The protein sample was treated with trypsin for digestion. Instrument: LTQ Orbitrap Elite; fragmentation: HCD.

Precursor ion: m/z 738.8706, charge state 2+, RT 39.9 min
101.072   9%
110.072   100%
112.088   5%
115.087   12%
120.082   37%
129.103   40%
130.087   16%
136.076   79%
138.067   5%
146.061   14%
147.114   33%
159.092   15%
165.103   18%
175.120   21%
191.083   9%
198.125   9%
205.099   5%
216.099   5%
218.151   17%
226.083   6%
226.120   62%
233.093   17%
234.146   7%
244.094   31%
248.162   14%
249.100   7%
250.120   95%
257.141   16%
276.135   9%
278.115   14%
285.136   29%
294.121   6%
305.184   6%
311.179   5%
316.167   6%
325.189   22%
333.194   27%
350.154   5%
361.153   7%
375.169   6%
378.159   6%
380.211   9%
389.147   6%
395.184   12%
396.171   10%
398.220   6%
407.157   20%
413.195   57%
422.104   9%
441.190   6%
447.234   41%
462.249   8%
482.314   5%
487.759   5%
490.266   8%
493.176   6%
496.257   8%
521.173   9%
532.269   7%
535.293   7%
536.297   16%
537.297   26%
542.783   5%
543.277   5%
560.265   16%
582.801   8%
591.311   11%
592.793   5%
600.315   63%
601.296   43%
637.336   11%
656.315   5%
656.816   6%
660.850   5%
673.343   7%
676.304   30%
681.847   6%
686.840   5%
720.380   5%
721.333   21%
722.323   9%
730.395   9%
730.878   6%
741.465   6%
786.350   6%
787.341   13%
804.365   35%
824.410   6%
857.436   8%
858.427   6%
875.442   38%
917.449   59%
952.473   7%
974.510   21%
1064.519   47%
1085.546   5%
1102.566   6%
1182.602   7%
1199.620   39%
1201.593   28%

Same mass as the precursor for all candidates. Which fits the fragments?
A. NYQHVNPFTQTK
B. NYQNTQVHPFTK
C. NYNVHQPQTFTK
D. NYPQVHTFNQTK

D, peptide NYPQVHTFNQTK.

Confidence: 99%
Assignments: H immonium (110.072); a2 (250.120); Y immonium (136.076); y10++ (600.315); y1-H2O (129.103); y10 (1199.620); y7 (875.442); F immonium (120.082); y1 (147.114); PQV internal (325.189); y8 (974.510); y1-NH3 (130.087); y2 (248.162); b2 (278.115); y5 (637.336); y10-H2O++ (591.311); b6-NH3 (722.323); Q immonium (101.072); y7-H2O (857.436); PQVH internal (462.249); y4 (490.266); y10-NH3 (1182.602); b3 (375.169); b11-H2O++ (656.816); y11++ (681.847); y9 (1102.566); y8++ (487.759); y9-H2O++ (542.783); y9-NH3++ (543.277); y9-NH3 (1085.546)
Probable co-eluting peptide: FQHFIQGGDTGNR (2+), giving y1 (175.120); b2 (276.135); b3 (413.195); y4 (447.234); b4 (560.265); y7 (676.304); y8 (804.365); b7 (858.427); y9 (917.449); y10 (1064.519)